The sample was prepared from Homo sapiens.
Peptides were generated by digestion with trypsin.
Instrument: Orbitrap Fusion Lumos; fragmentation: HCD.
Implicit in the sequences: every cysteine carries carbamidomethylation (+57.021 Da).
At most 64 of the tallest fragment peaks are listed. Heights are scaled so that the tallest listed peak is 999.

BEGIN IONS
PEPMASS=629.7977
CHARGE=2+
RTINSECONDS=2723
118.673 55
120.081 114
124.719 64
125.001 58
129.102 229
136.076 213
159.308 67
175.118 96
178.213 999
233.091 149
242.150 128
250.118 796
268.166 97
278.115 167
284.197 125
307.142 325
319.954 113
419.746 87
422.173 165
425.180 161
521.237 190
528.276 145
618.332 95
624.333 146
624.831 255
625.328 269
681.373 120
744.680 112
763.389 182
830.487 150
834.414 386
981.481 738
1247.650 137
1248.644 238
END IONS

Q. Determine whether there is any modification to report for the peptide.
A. Modified: yes (a diglycine remnant of ubiquitin on K5).

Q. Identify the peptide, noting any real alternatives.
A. NYFAK(+114.04)VDCK, confident, 99%

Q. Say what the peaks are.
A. {"120.081": "F immonium", "129.102": "y1-18", "136.076": "Y immonium", "250.118": "a2", "278.115": "b2", "307.142": "y2", "422.173": "y3", "425.180": "b3", "521.237": "y4", "528.276": "internal AK(+114.04)VD", "763.389": "y5", "834.414": "y6", "981.481": "y7"}

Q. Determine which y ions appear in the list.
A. y2, y3, y4, y5, y6 and y7.

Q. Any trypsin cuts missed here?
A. The peptide contains none.

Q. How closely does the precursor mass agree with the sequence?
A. Theory gives m/z 629.7979; the error is then -0.3 ppm.

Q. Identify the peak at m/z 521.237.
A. You are looking at y4 at m/z 521.237, which corresponds to the last 4 residues (VDCK), charge 1+.